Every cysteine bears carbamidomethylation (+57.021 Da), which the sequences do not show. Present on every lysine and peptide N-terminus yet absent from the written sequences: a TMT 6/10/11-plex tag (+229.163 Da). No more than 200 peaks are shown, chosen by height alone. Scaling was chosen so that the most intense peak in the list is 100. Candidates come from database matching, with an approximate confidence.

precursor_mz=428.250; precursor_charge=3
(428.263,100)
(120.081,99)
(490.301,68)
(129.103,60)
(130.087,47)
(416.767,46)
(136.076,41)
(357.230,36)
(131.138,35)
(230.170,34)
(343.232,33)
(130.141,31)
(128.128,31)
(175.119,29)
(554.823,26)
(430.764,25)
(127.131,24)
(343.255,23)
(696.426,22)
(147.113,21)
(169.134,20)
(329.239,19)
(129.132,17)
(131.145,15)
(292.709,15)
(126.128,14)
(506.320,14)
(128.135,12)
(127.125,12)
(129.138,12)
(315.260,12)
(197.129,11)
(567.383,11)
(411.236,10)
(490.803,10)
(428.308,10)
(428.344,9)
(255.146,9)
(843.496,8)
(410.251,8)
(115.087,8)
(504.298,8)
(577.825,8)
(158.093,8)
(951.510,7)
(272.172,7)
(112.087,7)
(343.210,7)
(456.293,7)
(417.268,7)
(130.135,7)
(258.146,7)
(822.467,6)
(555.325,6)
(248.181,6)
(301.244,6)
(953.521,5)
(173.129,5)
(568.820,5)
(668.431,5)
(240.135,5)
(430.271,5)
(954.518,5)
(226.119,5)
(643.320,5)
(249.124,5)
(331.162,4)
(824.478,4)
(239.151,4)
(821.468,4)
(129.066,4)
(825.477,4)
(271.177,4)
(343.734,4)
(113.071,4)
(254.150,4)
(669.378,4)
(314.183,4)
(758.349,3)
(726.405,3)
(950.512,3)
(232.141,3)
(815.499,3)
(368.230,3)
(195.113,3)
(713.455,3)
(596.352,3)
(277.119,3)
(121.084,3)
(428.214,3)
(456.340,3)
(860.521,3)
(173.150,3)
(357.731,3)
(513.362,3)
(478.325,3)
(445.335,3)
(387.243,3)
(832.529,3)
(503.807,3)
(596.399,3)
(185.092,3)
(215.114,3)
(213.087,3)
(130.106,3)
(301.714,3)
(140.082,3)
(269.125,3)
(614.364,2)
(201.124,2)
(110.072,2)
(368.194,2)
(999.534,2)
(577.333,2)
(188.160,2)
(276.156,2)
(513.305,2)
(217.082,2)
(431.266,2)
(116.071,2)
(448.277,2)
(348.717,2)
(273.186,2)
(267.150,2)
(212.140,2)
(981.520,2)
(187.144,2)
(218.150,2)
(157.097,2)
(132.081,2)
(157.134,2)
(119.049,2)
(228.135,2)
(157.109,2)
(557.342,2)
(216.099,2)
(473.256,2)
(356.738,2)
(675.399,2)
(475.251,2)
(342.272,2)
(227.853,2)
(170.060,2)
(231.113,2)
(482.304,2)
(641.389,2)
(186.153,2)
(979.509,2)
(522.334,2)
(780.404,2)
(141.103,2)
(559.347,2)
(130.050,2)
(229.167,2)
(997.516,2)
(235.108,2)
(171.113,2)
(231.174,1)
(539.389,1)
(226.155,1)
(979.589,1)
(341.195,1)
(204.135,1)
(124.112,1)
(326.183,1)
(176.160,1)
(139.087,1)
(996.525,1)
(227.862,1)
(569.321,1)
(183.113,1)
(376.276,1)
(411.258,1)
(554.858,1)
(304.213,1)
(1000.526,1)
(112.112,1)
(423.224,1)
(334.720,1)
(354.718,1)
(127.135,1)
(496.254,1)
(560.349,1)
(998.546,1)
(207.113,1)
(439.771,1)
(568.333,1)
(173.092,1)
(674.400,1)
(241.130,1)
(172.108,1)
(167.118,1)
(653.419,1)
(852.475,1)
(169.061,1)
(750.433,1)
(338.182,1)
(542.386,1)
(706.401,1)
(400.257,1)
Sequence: IYYGTLAPR
ID confidence: almost certain, 99%
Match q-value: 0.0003
From protein: Transmembrane protein 70 homolog, mitochondrial (Tmem70, Q95SS8)
Fragment assignments:
- 112.087: Imm-R-NH3
- 126.128: tag reporter
- 127.125: tag reporter
- 127.131: tag reporter
- 127.135: tag reporter
- 128.128: tag reporter
- 128.135: tag reporter
- 129.132: tag reporter
- 129.138: tag reporter
- 130.135: tag reporter
- 130.141: tag reporter
- 131.138: tag reporter
- 131.145: tag reporter
- 136.076: Imm-Y
- 157.109: y1-H2O+
- 158.093: y1-NH3+
- 172.108: y3++
- 175.119: y1+
- 230.170: tag ion
- 231.174: tag ion 13C
- 255.146: y2-NH3+
- 272.172: y2+
- 315.260: a1+
- 326.183: y3-NH3+
- 343.210: y3+
- 343.255: b1+
- 456.293: y4+
- 478.325: a2+
- 506.320: b2+
- 557.342: y5+
- 596.352: y6-H2O+
- 614.364: y6+
- 641.389: a3+
- 669.378: b3+
- 726.405: b4+

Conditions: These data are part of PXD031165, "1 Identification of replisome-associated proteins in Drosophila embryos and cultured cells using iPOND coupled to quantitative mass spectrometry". The origin of the sample is Drosophila melanogaster. Recorded for this sample: extract: iPOND streptavidin pull-down of EdU-labelled nascent chromatin; multiplexed conditions: EdU pulse and thymidine chase replicates. The digestion used trypsin. Fragmentation | HCD.